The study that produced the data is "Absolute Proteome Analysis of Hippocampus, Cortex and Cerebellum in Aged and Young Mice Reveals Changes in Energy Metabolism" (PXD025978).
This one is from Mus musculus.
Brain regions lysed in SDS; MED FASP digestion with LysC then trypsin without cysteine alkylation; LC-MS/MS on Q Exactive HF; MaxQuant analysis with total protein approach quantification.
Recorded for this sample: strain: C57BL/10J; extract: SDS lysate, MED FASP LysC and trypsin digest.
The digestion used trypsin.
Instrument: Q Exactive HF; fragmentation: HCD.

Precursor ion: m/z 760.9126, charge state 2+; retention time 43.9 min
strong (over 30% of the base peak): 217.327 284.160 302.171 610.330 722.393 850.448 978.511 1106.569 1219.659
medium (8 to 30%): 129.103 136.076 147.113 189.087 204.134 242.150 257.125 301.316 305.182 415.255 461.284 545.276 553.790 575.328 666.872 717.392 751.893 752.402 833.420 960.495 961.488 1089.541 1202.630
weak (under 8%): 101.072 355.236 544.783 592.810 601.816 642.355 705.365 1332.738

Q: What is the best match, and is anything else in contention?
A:
* STILQQQFNRTGK 99%

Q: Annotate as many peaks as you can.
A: 284.160: b3-18, 1106.569: y9, 978.511: y8, 302.171: b3, 610.330: y10^2, 850.448: y7, 1219.659: y10, 722.393: y6, 415.255: b4, 752.402: precursor-17^2, 1089.541: y9-17, 189.087: b2, 545.276: y9-17^2, 666.872: y11^2, 575.328: y5, 961.488: y8-17, 833.420: y7-17, 147.113: y1, 553.790: y9^2, 204.134: y2, 305.182: y3, 129.103: y1-18, 242.150: internal LQ, 461.284: y4, 1202.630: y10-17, 960.495: y8-18, 717.392: y12^2, 257.125: internal QQ, 1332.738: y11, 101.072: imm. Q, 705.365: y6-17, 601.816: y10-17^2, 355.236: internal ILQ, 544.783: y9-18^2

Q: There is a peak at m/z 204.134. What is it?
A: The ion y2 accounts for m/z 204.134: the last 2 residues (GK), charge 1+.